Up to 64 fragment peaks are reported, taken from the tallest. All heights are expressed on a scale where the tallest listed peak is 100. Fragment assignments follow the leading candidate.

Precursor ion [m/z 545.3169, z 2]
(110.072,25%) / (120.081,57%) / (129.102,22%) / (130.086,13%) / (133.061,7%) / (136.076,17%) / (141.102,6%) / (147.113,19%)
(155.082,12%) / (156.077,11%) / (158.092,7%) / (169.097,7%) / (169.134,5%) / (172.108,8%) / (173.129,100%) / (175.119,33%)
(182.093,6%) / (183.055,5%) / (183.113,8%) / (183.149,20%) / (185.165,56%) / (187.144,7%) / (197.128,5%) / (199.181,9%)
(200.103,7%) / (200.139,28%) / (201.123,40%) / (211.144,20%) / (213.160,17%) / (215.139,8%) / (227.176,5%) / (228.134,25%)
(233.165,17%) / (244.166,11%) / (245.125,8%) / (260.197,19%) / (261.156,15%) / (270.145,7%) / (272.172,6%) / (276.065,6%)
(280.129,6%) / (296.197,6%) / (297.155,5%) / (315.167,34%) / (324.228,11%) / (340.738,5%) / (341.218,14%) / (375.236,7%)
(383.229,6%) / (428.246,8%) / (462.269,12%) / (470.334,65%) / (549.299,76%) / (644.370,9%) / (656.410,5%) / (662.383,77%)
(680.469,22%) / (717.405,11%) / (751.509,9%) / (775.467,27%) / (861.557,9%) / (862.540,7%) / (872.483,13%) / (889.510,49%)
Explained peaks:
* 158.092 = y1-17
* 173.129 = a2
* 175.119 = y1
* 183.113 = b2-18
* 199.181 = LL-28 internal
* 200.139 = LN-28 internal
* 201.123 = b2
* 227.176 = LL internal
* 228.134 = LN internal
* 245.125 = y2-17
* 297.155 = b3-18
* 315.167 = b3
* 341.218 = LNL internal
* 375.236 = y3
* 428.246 = b4
* 462.269 = y4
* 549.299 = y5
* 644.370 = y6-18
* 662.383 = y6
* 775.467 = y7
* 872.483 = y8-17
* 889.510 = y8
Sequence: SLNLLSSLSR, 99%
Error: +0.3 ppm
Bond coverage: 7 of 9
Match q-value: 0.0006
Precursor neutral mass: 1088.619 Da

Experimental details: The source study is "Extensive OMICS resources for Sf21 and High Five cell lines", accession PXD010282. Species in the dataset: Spodoptera frugiperda and Trichoplusia ni. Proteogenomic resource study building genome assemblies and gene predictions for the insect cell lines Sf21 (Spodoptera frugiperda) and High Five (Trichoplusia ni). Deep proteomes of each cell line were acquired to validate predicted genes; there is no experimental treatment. Sample details: strain: Sf21; material: cells; extract: tryptic peptides, high pH reversed-phase prefractionated; method: MaxQuant Andromeda peak list, HCD FTMS. The protease used was trypsin. Fragments with a clear isotope pattern were recalculated as singly charged ions.